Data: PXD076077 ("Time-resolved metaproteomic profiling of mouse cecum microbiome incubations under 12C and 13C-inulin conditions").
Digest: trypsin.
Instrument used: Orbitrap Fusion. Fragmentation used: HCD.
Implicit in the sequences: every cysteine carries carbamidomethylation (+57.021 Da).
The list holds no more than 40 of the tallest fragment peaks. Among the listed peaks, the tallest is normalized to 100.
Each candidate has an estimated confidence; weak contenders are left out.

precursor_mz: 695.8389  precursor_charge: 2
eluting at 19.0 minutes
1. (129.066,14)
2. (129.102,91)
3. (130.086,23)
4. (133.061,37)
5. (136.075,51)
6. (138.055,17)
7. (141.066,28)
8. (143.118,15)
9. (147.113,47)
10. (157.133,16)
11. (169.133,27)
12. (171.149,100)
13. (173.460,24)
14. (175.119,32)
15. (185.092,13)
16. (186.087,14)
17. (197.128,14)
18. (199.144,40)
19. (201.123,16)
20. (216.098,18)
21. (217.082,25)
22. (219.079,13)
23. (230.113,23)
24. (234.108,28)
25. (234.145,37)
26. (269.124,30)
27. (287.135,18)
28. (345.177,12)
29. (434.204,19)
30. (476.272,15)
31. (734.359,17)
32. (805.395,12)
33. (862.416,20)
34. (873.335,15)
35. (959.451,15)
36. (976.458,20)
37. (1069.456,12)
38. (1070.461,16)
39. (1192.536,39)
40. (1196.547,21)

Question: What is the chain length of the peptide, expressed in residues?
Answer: 13 residues in total.

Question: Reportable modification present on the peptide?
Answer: None.

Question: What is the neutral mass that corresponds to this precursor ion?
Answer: 1389.663 Da; that is (m/z − 1.00728) times 2.

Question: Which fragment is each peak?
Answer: y1+ +K (147.113); y2+ +S (234.145); y4+ +LE (476.272); y6+ +EE (734.359); y7+ +A (805.395); y8+ +G (862.416); y9+ +N (976.458); y11+ +TD (1192.536); b2+ +VV (199.144); y1-H2O+ (129.102); y1-NH3+ (130.086); y3-H2O+ (345.177); a2+ (171.149)

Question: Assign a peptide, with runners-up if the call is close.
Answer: VVTDNGAEELESK (prob. 0.99)

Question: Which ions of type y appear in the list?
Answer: y1, y2, y4, y6, y7, y8, y9 and y11.